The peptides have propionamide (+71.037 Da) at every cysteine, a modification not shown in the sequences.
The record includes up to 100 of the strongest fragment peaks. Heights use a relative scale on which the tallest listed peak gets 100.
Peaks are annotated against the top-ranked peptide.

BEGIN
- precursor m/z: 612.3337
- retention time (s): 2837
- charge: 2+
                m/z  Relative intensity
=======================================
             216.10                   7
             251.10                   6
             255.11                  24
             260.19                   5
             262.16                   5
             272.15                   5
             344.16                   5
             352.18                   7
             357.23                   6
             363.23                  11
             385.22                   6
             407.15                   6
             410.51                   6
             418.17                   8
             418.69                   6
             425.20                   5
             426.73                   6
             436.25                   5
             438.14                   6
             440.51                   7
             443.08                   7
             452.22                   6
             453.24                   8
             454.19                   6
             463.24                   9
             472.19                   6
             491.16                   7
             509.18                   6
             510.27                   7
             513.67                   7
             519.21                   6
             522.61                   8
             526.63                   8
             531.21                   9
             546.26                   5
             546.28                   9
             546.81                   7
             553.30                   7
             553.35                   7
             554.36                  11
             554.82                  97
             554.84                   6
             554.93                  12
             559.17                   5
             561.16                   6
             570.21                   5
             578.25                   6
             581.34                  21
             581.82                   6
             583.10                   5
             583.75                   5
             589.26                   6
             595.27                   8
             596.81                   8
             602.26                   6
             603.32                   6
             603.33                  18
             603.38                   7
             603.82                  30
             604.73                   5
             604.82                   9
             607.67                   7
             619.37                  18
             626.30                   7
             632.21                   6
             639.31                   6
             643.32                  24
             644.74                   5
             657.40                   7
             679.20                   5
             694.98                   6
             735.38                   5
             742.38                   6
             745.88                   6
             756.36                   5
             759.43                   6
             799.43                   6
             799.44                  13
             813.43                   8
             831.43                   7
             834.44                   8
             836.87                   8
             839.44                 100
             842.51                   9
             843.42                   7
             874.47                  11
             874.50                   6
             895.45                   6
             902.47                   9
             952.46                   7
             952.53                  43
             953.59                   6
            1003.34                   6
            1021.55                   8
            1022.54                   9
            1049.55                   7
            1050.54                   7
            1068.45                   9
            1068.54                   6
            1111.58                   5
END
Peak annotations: y5 643.32 | y6 742.38 | y7 839.44 | y8 952.53 | y9^2 554.82 | b3 385.22 | b5 581.34 | b7 831.43 | b8 902.47 | b9 1049.55 | y4-NH3 463.24 | y5-NH3 626.30 | b2-NH3 255.11 | b7-H2O 813.43 | a3 357.23 | a5 553.35 | a8 874.47 | a9 1021.55 | p-H2O^2 603.33 | p-NH3^2 603.82 | int(YS) 251.10
Candidates:
  DRIPVYSAFR (0.99)
Chemical formula: C56H86N16O15
Precursor mass error: +5.7 ppm
Matched intensity: 45%
From protein: Endonuclease domain-containing 1 protein (ENDOD1, O94919)

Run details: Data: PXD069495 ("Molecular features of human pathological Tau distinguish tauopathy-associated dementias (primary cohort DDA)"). This one is from Homo sapiens. Sample conditions: material: cerebral cortex; clinical group: chronic traumatic encephalopathy; extract: sarkosyl-insoluble fraction. The enzyme used for digestion was trypsin. MS/MS acquired on timsTOF Pro.